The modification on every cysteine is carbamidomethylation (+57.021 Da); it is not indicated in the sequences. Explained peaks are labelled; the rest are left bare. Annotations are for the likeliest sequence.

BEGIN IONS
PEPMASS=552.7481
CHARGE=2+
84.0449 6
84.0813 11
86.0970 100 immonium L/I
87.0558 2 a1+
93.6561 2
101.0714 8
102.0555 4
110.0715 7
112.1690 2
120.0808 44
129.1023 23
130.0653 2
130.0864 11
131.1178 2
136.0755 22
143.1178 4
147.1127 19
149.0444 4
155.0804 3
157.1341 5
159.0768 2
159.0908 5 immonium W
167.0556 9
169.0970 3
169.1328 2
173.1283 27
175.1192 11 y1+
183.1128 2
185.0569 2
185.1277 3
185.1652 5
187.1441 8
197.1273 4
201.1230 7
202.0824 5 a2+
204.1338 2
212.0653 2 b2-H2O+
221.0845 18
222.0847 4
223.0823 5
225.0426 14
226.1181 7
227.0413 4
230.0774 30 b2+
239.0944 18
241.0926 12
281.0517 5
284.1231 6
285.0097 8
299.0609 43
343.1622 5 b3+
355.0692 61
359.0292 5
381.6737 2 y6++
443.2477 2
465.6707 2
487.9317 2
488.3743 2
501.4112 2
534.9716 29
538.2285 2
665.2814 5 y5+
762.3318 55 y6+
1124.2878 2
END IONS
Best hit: NDIPGWCSR, 90%
PTMs: only the fixed ones
Calculated monoisotopic mass: 1103.4818 Da
Precursor error: -0.2 ppm
Matched intensity: 31%
Backbone bonds with an ion: 4 of 8
Source protein: tRNA 2-thiouridine synthesizing protein A (CDV28_11756, A0A521G1B9)
Protein positions: 55-63
Precursor neutral mass: 1103.482 Da
Order not fixed by the main ion series: N1-D2, G5-S8

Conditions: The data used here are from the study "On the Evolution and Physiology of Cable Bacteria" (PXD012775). Species of origin: Candidatus Electronema. Conditions of this sample: material: freshwater sediment enrichment lysate. The protein sample was treated with trypsin for digestion. What were the spectra measured on? Q Exactive. The software merged each recognised isotope cluster into one peak at charge 1.